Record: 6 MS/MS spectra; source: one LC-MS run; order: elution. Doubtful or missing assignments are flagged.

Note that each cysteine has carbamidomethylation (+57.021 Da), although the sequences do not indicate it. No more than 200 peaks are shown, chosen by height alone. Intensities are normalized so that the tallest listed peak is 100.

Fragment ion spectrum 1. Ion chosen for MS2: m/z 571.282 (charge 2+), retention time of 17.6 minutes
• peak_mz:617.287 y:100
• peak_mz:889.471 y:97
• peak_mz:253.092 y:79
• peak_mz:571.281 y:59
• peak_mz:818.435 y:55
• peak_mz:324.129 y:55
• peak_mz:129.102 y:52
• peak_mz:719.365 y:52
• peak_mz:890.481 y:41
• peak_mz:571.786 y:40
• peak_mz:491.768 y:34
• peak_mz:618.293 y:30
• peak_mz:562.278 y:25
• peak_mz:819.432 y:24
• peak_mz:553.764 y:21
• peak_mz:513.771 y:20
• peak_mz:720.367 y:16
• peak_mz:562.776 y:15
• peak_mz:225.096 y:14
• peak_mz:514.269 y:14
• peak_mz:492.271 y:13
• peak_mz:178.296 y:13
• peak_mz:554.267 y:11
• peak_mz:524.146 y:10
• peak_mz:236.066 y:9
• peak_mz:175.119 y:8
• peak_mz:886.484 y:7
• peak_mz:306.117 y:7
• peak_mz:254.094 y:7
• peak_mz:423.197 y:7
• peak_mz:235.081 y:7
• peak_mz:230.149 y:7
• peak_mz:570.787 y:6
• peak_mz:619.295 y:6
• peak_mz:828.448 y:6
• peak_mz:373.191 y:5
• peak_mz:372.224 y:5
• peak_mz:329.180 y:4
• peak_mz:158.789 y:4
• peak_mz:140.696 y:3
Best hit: DHAVTNESIR
Match probability: 90%
Alternative assignments: -
Fragment ions:
175.12,y1
719.37,y6
818.44,y7
889.47,y8
513.77,y9 2+
253.09,b2
324.13,b3
423.20,b4
235.08,b2-H2O
306.12,b3-H2O
225.10,a2
562.28,prec-H2O 2+
571.28,prec 2+
254.09,b2 13C
514.27,y9 2+ 13C
562.78,prec-H2O 2+ 13C
571.79,prec 2+ 13C
720.37,y6 13C
819.43,y7 13C
890.48,y8 13C

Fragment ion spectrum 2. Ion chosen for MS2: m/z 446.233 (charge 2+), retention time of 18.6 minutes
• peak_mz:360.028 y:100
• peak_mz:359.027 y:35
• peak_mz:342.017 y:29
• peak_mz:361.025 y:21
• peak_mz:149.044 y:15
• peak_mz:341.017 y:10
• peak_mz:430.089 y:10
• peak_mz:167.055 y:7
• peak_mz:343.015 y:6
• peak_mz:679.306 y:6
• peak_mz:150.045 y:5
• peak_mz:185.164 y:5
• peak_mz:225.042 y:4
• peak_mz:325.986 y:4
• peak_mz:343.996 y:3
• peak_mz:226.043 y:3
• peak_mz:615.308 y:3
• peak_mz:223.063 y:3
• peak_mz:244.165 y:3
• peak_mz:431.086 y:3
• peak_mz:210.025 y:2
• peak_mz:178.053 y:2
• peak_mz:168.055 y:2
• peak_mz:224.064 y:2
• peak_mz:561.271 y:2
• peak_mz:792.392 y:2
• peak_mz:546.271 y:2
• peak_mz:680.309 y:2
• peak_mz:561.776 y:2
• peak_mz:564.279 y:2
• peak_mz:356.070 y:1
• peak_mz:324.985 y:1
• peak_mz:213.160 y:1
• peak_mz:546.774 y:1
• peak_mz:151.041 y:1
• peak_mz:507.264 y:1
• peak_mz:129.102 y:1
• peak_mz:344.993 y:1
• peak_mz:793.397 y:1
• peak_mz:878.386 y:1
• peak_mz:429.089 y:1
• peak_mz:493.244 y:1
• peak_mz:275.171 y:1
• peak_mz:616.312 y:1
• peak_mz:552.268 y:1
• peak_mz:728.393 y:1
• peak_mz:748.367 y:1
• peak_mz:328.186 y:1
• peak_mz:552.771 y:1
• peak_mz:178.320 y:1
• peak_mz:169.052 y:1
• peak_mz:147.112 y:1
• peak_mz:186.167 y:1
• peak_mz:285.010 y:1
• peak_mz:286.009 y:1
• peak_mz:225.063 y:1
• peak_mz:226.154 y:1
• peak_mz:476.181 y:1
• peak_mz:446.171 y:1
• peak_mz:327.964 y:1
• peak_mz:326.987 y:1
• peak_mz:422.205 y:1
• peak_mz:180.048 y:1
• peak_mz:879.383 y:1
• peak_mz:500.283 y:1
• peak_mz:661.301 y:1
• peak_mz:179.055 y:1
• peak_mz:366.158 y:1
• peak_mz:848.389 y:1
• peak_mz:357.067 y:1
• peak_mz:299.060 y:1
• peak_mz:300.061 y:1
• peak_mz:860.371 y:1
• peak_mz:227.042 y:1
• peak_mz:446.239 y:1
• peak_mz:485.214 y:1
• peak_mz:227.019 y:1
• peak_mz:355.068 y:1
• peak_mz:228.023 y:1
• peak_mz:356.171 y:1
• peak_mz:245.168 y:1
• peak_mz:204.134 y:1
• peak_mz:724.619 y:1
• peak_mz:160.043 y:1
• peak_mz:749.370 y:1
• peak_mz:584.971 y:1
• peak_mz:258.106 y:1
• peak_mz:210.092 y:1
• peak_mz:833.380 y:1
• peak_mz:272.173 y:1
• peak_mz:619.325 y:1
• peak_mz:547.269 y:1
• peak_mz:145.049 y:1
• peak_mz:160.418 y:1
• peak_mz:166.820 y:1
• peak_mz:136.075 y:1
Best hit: VIADM[Oxidation]QAK
Match probability: 45%
Alternative assignments: -
Fragment ions:
147.11,y1
493.24,y4
679.31,y6
792.39,y7
213.16,b2
129.10,y1-H2O
615.31,y6-CH4SO
661.30,y6-H2O
728.39,y7-CH4SO
185.16,a2
186.17,a2 13C
616.31,y6-CH4SO 13C
680.31,y6 13C
793.40,y7 13C

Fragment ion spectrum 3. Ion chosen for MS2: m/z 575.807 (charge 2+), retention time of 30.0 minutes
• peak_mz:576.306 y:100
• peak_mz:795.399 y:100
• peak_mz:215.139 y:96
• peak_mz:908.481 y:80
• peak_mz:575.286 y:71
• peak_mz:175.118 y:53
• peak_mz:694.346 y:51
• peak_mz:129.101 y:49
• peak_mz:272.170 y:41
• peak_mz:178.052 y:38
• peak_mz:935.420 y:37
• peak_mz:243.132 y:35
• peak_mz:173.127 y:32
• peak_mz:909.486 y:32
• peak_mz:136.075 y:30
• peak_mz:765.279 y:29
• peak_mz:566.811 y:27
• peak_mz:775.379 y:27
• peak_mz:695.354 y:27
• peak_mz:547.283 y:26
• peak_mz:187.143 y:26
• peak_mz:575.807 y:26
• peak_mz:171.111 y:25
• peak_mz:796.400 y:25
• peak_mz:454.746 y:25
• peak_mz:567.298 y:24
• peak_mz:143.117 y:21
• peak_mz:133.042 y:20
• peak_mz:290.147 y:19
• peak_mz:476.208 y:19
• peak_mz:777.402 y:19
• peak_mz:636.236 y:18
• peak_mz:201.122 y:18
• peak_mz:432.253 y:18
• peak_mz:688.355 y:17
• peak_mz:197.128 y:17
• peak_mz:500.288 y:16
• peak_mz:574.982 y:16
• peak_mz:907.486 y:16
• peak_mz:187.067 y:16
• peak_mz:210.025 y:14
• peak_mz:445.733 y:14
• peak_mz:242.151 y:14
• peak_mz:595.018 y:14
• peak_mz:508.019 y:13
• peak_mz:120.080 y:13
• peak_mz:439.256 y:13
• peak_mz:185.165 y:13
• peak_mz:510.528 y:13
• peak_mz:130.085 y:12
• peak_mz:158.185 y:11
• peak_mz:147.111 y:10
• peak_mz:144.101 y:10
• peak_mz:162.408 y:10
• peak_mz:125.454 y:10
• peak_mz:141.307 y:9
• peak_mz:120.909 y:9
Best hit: EILTFDEKR
Match probability: 95%
Alternative assignments: -
Fragment ions:
175.12,y1
432.25,y3
547.28,y4
694.35,y5
795.40,y6
908.48,y7
454.75,y7 2+
243.13,b2
445.73,y7-H2O 2+
439.26,b4-H2O
215.14,a2
566.81,prec-H2O 2+
567.30,prec-NH3 2+
575.81,prec 2+
120.08,imm(F)
695.35,y5 13C
796.40,y6 13C
909.49,y7 13C

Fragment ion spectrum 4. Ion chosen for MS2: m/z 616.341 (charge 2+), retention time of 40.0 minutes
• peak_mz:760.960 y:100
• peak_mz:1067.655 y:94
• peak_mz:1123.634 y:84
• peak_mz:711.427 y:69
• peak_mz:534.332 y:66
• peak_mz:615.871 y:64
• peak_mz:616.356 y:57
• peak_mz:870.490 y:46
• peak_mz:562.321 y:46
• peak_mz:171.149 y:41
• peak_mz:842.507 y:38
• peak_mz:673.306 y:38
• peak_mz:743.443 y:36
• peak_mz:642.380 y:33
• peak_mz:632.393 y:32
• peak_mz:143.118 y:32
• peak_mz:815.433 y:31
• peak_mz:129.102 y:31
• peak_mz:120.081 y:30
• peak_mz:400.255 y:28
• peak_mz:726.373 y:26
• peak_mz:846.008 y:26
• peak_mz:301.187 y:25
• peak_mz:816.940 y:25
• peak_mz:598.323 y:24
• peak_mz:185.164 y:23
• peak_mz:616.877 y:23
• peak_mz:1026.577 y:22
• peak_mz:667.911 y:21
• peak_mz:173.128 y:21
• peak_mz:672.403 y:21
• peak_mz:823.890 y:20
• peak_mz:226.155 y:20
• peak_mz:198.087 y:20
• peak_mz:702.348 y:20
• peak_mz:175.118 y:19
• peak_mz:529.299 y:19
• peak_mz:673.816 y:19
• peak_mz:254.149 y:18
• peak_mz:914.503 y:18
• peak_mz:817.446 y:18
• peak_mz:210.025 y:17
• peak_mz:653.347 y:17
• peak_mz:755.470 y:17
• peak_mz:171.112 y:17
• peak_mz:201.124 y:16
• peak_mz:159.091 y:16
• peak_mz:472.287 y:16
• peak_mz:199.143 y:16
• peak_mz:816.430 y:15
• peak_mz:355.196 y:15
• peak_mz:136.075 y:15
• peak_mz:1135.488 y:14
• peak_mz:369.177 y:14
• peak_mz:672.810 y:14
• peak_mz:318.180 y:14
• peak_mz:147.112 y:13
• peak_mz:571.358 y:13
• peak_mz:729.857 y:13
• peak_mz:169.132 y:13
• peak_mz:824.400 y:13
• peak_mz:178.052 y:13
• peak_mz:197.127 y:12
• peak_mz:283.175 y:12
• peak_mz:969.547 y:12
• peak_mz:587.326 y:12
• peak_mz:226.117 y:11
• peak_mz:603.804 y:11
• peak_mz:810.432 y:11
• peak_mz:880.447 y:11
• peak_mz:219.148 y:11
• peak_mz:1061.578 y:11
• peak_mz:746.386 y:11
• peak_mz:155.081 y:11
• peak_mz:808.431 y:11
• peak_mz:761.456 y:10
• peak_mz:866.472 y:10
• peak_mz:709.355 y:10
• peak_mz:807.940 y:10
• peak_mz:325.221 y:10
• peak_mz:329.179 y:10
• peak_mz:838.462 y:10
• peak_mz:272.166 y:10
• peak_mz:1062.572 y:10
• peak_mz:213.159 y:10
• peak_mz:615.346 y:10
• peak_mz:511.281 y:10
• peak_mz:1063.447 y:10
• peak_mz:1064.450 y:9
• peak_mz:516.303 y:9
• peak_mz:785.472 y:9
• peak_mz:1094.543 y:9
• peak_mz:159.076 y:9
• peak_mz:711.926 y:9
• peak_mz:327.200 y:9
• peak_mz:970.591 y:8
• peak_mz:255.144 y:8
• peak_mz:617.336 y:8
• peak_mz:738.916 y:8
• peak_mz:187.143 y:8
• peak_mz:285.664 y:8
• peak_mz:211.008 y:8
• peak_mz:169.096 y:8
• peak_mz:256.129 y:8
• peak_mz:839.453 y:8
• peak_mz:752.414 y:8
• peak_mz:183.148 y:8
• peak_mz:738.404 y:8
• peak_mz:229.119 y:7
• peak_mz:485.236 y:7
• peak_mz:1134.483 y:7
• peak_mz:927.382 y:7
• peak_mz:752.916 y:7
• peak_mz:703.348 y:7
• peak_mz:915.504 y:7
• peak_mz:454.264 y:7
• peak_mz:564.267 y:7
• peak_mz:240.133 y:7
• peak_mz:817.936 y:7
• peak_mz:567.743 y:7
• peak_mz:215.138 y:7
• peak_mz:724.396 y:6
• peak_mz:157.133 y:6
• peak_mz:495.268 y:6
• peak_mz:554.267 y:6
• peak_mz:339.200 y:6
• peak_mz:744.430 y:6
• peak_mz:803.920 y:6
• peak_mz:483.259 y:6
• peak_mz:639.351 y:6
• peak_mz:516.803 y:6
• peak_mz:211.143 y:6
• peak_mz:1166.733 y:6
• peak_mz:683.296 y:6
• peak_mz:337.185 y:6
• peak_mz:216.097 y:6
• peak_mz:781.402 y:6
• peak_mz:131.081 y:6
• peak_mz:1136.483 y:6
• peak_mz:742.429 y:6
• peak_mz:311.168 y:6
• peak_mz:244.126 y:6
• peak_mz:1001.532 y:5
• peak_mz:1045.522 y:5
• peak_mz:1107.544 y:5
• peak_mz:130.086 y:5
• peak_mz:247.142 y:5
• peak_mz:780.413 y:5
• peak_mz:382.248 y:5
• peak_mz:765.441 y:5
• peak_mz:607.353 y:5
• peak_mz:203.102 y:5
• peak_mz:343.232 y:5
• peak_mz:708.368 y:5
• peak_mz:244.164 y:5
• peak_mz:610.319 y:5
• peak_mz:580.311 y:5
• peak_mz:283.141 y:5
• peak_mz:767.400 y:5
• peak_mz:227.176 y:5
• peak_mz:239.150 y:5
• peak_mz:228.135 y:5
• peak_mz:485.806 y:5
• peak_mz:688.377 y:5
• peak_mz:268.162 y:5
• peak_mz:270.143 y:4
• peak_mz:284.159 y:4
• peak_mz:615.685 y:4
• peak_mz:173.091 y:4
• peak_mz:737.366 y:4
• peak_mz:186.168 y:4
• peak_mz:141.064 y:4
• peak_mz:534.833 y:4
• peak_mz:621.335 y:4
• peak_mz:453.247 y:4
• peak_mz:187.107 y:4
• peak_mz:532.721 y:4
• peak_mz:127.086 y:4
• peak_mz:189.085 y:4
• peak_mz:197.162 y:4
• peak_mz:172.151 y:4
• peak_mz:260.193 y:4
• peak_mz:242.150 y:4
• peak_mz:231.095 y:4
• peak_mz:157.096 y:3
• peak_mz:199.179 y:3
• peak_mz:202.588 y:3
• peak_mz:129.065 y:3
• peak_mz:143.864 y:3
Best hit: AVFVLDGQNLR
Match probability: 80%
Alternative assignments: -
Fragment ions:
175.12,y1
587.33,y5
702.35,y6
815.43,y7
914.50,y8
1061.58,y9
171.11,b2
318.18,b3
143.12,a2
120.08,imm(F)
703.35,y6 13C
816.43,y7 13C
915.50,y8 13C
1062.57,y9 13C

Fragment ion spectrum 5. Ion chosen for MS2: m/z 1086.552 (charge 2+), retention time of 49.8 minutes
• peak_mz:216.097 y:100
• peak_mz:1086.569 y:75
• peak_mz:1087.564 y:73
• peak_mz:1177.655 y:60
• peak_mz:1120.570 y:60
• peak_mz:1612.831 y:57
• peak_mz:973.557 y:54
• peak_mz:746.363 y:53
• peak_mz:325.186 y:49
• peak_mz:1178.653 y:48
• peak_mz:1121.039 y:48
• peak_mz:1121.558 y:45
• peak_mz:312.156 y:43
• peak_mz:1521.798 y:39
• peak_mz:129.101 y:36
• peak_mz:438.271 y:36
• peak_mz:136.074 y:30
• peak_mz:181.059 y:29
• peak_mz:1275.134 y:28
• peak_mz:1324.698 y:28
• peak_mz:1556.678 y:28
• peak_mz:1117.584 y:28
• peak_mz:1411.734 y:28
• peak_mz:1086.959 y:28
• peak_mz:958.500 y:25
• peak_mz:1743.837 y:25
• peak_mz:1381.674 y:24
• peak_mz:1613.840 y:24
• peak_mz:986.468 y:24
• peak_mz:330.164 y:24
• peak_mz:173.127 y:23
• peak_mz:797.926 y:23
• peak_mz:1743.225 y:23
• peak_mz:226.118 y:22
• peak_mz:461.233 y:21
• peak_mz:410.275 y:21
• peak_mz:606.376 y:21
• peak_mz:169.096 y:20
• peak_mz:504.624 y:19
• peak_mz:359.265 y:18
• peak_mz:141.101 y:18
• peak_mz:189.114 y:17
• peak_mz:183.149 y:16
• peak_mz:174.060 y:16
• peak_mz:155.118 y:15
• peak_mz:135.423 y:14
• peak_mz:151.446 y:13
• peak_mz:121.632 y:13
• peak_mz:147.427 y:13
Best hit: IDTVMSNSFGFGGTNATLVLK
Match probability: 90%
Alternative assignments: -
Fragment ions:
359.27,y3
973.56,y10
1177.66,y12
1324.70,y13
1411.73,y14
1612.83,y16
1743.84,y17
330.16,b3
129.10,y1-H2O
797.93,y16-H2O 2+
312.16,b3-H2O
216.10,int(GGT)
1178.65,y12 13C
1613.84,y16 13C

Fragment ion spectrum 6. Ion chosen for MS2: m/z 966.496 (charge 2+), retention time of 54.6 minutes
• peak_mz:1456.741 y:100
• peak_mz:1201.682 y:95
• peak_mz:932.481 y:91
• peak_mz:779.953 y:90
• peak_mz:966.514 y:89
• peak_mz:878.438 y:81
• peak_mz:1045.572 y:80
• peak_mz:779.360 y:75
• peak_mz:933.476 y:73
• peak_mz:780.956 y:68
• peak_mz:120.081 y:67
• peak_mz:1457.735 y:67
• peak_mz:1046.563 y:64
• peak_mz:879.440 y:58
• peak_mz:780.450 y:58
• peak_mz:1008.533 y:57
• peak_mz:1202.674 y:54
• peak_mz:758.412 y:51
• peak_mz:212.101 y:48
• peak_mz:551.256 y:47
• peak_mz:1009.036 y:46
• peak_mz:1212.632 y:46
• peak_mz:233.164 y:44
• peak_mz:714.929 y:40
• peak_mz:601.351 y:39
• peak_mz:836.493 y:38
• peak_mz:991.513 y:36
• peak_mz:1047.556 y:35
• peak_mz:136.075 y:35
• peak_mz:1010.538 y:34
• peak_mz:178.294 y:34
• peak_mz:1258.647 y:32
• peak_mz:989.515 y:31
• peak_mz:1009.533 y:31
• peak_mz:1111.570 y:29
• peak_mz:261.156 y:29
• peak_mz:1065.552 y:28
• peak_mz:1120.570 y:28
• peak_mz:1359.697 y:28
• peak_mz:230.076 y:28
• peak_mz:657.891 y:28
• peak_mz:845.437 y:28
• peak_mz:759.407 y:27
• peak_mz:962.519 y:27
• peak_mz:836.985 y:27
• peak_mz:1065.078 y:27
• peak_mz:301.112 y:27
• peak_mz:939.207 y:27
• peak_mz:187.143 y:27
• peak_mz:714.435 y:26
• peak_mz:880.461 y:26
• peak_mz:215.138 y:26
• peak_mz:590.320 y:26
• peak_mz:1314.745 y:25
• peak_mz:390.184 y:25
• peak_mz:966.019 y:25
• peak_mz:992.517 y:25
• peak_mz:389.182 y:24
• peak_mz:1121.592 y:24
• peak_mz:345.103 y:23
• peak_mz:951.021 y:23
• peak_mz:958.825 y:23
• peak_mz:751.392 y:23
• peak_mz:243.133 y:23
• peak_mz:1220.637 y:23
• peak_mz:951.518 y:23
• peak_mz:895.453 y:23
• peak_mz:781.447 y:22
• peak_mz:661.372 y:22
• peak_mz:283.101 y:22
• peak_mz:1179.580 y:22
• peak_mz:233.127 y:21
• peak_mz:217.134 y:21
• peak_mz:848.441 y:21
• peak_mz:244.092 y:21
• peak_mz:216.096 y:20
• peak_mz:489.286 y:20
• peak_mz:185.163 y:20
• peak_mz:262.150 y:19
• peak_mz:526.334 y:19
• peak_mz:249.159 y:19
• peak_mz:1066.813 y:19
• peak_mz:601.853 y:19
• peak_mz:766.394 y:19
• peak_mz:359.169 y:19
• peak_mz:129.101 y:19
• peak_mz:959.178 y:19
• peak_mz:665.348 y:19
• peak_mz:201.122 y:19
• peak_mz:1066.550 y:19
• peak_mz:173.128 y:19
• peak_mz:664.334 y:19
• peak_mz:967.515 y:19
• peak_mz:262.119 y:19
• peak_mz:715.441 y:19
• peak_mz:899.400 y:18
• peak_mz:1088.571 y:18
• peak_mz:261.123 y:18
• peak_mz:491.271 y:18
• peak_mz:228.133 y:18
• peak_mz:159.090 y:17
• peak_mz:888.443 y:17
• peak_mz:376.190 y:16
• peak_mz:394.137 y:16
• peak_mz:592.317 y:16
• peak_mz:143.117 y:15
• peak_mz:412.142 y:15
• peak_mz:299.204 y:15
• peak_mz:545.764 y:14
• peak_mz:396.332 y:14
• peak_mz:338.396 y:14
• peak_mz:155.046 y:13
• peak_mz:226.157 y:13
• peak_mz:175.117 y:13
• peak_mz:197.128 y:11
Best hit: FLSQPFFVAEVFTGASGK
Match probability: 70%
Alternative assignments: -
Fragment ions:
766.39,y8
895.45,y9
1065.55,y11
1212.63,y12
1359.70,y13
1456.74,y14
261.16,b2
129.10,y1-H2O
878.44,y9-NH3
233.16,a2
120.08,imm(F)
879.44,y9-NH3 13C
1066.55,y11 13C
1457.74,y14 13C

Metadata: The sample was digested using trypsin. Instrument and fragmentation method: LTQ Orbitrap Elite, HCD.